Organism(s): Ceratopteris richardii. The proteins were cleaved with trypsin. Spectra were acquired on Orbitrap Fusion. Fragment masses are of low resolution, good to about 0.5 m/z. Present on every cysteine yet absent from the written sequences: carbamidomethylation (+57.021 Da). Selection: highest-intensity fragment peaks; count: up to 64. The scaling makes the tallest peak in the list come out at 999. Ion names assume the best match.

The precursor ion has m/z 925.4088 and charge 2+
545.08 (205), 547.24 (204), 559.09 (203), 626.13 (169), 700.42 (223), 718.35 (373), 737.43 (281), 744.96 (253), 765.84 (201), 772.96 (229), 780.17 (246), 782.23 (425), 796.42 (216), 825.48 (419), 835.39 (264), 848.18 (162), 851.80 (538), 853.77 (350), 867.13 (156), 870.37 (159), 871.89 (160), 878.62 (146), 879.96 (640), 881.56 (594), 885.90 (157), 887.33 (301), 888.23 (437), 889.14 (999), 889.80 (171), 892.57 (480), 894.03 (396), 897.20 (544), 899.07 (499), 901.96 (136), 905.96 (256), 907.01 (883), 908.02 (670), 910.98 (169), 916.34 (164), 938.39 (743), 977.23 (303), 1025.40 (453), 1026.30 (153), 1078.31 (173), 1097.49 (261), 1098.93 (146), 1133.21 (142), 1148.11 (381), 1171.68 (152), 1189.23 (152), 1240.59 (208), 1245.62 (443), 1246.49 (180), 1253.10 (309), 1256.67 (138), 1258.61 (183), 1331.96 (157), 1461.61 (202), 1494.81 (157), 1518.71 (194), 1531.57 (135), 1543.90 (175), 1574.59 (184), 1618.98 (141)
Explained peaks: y9 at 938.39; y8 at 881.56; y10 at 1025.40; y12 at 1245.62; y15^2 at 782.23; b8 at 825.48; y7 at 718.35; y7-H2O at 700.42; y14 at 1461.61; b16 at 1574.59; y12 M+1 at 1246.49; precursor-H2O^2 at 916.34; y10 M+1 at 1026.30
Best match: SLSTSEGYSGYGAEQGEK
Estimated confidence: almost certain
Theoretical neutral mass: 1848.8014 Da | Explained intensity: 24% | Bond coverage: 8 of 17 | Source protein: Aminotransferase class I/classII large domain-containing protein (KP509_13G050800, A0A8T2TFE8) | Location: 166-183 | Organism: Ceratopteris richardii | Observed mass: 1848.803 Da | Order taken from the database: S1-S3, S5-E6, G7-Y8, G12-G16, E17-K18